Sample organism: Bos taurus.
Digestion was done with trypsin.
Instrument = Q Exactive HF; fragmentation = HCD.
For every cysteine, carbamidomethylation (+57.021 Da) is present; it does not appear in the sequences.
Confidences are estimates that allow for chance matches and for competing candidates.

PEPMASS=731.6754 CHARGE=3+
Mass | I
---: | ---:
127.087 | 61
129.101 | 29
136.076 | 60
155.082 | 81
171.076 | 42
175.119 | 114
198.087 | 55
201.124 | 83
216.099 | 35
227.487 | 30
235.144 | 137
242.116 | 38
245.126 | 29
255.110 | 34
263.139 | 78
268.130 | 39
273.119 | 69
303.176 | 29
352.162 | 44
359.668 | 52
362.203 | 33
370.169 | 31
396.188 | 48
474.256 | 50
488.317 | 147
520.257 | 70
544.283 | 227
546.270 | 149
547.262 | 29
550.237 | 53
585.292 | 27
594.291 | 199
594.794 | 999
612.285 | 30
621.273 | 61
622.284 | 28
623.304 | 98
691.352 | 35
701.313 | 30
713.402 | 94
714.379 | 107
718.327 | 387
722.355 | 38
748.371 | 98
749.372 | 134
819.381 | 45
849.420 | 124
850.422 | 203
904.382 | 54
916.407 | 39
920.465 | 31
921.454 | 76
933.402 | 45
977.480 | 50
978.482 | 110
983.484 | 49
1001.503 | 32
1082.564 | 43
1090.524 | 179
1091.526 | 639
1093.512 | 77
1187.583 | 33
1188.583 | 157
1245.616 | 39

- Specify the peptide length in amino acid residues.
  20 residues.

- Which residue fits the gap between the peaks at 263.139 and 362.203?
  The gap equals 99.064 and corresponds to valine (V), which has a residue mass of 99.068.

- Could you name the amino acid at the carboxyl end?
  Arginine, symbol R.

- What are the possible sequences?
  - YVVVSHTAGSVCNTPASCQR (confident, 99%)

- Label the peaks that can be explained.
  m/z 136.08: immonium Y
m/z 175.12: y1
m/z 235.14: a2
m/z 245.13: b2-H2O
m/z 263.14: b2
m/z 303.18: y2
m/z 359.67: y6(2+)
m/z 362.20: b3
m/z 550.24: y4
m/z 621.27: y5
m/z 701.31: y6-NH3
m/z 718.33: y6
m/z 819.38: y7
m/z 916.41: y17(2+)
m/z 933.40: y8
m/z 983.48: b10-H2O
m/z 1001.50: b10
m/z 1082.56: b11-H2O

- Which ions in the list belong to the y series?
  y1, y2, y4, y5, y6, y7, y8 and y17.

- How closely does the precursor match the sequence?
  Theoretical m/z 731.6774; mass error -2.7 ppm.

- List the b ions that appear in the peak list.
  b2, b3 and b10.

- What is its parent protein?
  Peptidoglycan recognition protein 1 (PGLYRP1, Q8SPP7), residues 50 to 69.